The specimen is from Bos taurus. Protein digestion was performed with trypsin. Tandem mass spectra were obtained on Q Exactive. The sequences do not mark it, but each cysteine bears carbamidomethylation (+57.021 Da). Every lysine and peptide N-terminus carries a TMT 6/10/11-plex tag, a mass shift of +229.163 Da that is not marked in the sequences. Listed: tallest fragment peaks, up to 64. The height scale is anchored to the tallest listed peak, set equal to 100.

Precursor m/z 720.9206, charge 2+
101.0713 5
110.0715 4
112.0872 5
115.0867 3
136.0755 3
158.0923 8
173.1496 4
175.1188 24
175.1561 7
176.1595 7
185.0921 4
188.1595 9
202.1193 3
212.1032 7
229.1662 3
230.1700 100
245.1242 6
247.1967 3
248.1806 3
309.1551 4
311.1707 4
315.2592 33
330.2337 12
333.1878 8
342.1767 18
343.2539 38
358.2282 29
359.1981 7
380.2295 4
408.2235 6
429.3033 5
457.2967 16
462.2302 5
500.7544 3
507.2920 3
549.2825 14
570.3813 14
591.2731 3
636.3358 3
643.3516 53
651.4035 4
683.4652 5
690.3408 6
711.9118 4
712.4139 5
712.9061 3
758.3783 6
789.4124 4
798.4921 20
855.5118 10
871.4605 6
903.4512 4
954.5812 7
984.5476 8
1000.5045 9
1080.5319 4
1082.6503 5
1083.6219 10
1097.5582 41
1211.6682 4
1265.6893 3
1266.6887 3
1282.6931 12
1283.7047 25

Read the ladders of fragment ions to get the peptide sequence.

Precursor neutral mass is 1439.827 Da (m/z 720.9206, charge state 2+).

Reading from the C-terminal end, the y series starts at water plus a proton (19.018):
y1 175.1188: +156.1010 = R
y? 643.3516: +468.2328 = residues left unassigned
y? 758.3783: +115.0267 = maybe D
y? 871.4605: +113.0822 = L/I
y? 984.5476: +113.0871 = L/I
y? 1083.6219: +99.0743 = V
Interval from the last y ion to the full peptide (MH+): 357.21 = Q with the terminal +229.16

From the N-terminus, the b series, with one proton (1.007) as its origin:
b1 358.2282: +357.2209 = Q with the terminal +229.16
b2 457.2967: +99.0685 = V
b3 570.3813: +113.0846 = L/I
b4 683.4652: +113.0839 = L/I
b5 798.4921: +115.0269 = maybe D
b6 855.5118: +57.0197 = G
b7 954.5812: +99.0694 = V

Across the two ladders, b 954.5812 to the complement of y 175.1188: 312.14 = residues left unassigned

The steps fix QVLL<115.0269>GV<312.14>R, where a mass stands for residues that they leave open. Read L as L or I.

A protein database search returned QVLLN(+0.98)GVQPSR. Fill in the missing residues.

N(+0.98) weighs 115.027, for the gap of 115.0269.
QPS weighs 312.143, for the gap of 312.14.
Total: 1439.830 Da calculated, 1439.827 Da from the precursor.

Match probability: 99%
Ions assigned:
- intact tag, 230.1700
- y6, 643.3516
- b1, 358.2282
- y1, 175.1188
- b5, 798.4921
- y3-NH3, 342.1767
- b2, 457.2967
- b3, 570.3813
- a1, 330.2337
- y10, 1083.6219
- b6, 855.5118
- y1-NH3, 158.0923
- y9, 984.5476
- b7, 954.5812
- y2-NH3, 245.1242
- y8, 871.4605
- y7, 758.3783
- immonium Q, 101.0713
- b4, 683.4652
- immonium R-NH3, 112.0872
- a2, 429.3033
- precursor-NH3^2, 712.4139
- precursor-H2O^2, 711.9118